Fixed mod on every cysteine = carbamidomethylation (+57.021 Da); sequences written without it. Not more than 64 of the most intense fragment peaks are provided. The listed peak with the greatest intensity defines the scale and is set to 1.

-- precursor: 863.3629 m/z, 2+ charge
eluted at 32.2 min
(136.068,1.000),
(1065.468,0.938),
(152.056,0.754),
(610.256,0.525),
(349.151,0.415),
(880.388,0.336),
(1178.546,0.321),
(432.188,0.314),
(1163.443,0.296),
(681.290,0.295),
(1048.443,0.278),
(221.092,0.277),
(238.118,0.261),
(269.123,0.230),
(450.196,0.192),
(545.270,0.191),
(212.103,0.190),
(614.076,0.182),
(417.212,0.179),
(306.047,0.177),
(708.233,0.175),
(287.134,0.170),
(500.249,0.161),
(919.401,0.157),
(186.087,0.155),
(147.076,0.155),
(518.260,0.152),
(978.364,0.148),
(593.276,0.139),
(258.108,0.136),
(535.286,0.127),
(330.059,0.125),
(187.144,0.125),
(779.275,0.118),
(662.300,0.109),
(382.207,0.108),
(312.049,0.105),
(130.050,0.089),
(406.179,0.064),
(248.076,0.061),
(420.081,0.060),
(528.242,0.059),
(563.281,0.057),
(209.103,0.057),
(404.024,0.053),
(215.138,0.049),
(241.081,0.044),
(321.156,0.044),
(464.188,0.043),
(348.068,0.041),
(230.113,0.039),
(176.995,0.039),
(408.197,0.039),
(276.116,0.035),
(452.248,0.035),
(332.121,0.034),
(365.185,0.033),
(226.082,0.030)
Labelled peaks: [(147.076, "y1"), (276.116, "y2"), (708.233, "y5"), (779.275, "y6"), (978.364, "y8"), (1163.443, "y10"), (221.092, "b2"), (349.151, "b3"), (450.196, "b4"), (563.281, "b5"), (130.050, "y1-NH3"), (258.108, "y2-H2O"), (610.256, "y5-H3PO4"), (681.290, "y6-H3PO4"), (880.388, "y8-H3PO4"), (1065.468, "y10-H3PO4"), (1178.546, "y11-H3PO4"), (332.121, "b3-NH3"), (432.188, "b4-H2O"), (545.270, "b5-H2O"), (321.156, "a3"), (535.286, "a5"), (186.087, "int(GQ)"), (187.144, "int(TL-CO)"), (209.103, "int(AH)"), (212.103, "int(QT-H2O)"), (215.138, "int(TL)"), (230.113, "int(QT)"), (269.123, "int(GQT-H2O)"), (287.134, "int(GQT)"), (408.197, "int(AQAH)")]
First choice: YGQTLGQAQAHS(+79.97)QEQ
How sure: 99%
Alternatives: -
Modifications: phosphorylation on S12
Molecular formula: C68H105N22O29P
Calculated mass: 1724.7155 Da
Precursor error: -2.5 ppm
Intensity explained: 58%
Bond coverage: 9 of 14
Protein: Far upstream element-binding protein 3 (FUBP3, Q96I24)
Specificity: one end was not made by the enzyme

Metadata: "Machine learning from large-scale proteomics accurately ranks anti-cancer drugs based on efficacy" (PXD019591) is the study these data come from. organism=Homo sapiens. Cleavage enzyme: trypsin. Instrument: Q Exactive Plus.